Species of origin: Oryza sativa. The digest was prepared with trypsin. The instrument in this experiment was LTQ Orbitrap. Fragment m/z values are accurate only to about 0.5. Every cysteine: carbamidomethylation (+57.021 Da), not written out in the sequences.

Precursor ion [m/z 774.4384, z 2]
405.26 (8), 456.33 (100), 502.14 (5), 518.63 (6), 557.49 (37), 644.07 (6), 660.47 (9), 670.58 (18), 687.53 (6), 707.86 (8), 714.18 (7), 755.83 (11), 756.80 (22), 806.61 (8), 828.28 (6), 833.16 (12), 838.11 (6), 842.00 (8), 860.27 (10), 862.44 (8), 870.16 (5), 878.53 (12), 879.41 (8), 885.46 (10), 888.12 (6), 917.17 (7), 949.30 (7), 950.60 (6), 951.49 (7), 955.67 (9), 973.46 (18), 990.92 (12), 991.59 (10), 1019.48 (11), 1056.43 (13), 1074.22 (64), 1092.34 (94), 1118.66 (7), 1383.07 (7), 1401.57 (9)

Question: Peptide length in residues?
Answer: Residue count: 15.

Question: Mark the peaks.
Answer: y4 (456.33), y5 (557.49), y6 (670.58), b9-18 (860.27), b9 (878.53), b9 13C (879.41), b10-18 (973.46), b10 (991.59), y9 (1019.48), b11 (1092.34), y10 (1118.66), b14 (1401.57)

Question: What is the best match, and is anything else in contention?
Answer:
* GLTASVDAYLTPVIK (0.99)

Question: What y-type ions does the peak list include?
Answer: y4, y5, y6, y9 and y10.